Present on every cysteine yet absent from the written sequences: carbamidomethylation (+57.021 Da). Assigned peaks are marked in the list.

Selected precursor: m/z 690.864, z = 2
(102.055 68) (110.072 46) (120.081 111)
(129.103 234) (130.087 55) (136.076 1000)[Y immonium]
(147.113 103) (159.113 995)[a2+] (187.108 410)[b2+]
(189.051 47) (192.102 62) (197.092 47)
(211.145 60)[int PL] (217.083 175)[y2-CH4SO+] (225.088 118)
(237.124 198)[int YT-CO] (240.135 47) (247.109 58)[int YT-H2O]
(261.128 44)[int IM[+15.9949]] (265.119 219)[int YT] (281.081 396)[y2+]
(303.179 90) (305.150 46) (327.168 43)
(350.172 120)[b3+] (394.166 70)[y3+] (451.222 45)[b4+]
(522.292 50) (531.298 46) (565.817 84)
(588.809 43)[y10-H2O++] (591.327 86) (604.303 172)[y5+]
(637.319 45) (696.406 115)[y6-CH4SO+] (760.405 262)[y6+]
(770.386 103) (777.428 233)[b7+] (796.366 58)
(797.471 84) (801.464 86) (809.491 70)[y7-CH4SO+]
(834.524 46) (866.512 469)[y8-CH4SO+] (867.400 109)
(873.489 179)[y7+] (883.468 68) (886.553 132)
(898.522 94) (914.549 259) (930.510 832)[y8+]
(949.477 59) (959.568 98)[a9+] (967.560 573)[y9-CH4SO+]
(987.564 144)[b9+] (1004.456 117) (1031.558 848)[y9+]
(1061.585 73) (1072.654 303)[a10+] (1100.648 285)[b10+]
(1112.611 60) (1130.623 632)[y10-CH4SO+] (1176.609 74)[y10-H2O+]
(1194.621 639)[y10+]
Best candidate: SVYTGIRPLIM[+15.9949]D, 99%
PTMs: oxidation on M11 | Molecular formula: C61H101N15O19S | Backbone bonds with an ion: 8 of 11 | Residues the ladder does not order: S1-V2, P8-L9, M11-D12

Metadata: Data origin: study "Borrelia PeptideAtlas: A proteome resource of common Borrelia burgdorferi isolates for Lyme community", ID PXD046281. The sample originates from Borreliella burgdorferi. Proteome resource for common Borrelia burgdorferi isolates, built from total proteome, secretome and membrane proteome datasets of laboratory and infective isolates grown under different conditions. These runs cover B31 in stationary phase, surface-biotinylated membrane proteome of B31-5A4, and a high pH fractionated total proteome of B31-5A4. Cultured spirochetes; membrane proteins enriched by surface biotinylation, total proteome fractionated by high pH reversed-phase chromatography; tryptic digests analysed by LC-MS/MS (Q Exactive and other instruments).